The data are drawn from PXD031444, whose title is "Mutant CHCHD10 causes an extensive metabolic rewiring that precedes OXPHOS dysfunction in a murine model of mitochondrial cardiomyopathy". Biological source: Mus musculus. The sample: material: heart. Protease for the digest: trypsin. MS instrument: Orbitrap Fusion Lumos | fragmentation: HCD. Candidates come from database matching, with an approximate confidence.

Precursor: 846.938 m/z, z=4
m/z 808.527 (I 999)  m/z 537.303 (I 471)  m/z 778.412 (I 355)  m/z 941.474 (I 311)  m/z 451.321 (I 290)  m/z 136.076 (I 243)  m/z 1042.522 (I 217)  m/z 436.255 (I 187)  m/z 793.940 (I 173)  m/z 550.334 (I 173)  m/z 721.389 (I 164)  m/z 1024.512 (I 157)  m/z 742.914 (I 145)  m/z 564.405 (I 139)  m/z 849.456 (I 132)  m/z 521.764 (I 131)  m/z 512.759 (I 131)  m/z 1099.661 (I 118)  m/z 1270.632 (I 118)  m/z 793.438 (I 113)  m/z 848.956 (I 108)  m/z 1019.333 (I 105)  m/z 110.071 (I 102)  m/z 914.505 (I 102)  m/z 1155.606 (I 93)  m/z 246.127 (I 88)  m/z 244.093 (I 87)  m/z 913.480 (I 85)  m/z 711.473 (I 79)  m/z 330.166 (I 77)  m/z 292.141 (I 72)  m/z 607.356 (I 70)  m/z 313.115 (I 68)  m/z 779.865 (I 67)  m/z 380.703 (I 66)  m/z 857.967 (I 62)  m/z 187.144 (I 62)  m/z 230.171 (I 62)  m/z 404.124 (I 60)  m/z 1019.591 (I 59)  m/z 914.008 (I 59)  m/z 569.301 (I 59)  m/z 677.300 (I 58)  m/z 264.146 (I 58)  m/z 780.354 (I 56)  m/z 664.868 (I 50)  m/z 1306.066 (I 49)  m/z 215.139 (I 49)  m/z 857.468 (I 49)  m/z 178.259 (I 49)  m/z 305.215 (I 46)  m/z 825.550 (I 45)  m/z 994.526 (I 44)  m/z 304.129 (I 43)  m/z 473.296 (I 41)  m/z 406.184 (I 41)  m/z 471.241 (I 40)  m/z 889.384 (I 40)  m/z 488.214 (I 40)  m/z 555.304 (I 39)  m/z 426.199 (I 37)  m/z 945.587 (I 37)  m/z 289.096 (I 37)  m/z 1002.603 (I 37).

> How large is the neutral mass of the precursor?
By the relation M = (m/z − 1.00728) × 4, M is 3383.723 Da.

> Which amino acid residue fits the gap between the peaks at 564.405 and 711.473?
The separation is 147.068, consistent with phenylalanine (F) at residue mass 147.068.

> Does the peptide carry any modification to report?
Yes, the peptide carries a TMTpro tag on the N-terminus, carbamidomethylation on C11 and a TMTpro tag on K25.

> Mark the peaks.
y1 451.321; y2 564.405; y3 711.473; y4 808.527; y5 945.587; y5++ 473.296; y6 1002.603; y7 1099.661; y7++ 550.334; y8++ 607.356; y9++ 664.868; y11++ 742.914; y12++ 793.438; y13++ 857.468; y14++ 914.008; b1 436.255; b2 537.303; b4 721.389; b5 778.412; b6 941.474; b7 1042.522; b8 1155.606; b9 1270.632; y13-NH3++ 848.956; b7-H2O 1024.512; a6 913.480; int TL-CO 187.144; int TL 215.139; int DQ 244.093; int QC[Carbamidomethyl] 289.096; int PGH 292.141; int TLD 330.166; int DQC[Carbamidomethyl] 404.124; int NPGH 406.184; int VDNP 426.199; immonium H 110.071; immonium Y 136.076; whole tag 305.215; y12++ iso1 793.940; y13-NH3++ iso1 849.456; y13++ iso1 857.967; y14++ iso1 914.505

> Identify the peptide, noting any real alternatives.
{"[TMTpro]-MTPSGYTLDQC[Carbamidomethyl]IQTGVDNPGHPFIK[TMTpro]": "99%"}

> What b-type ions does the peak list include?
b1, b2, b4, b5, b6, b7, b8 and b9.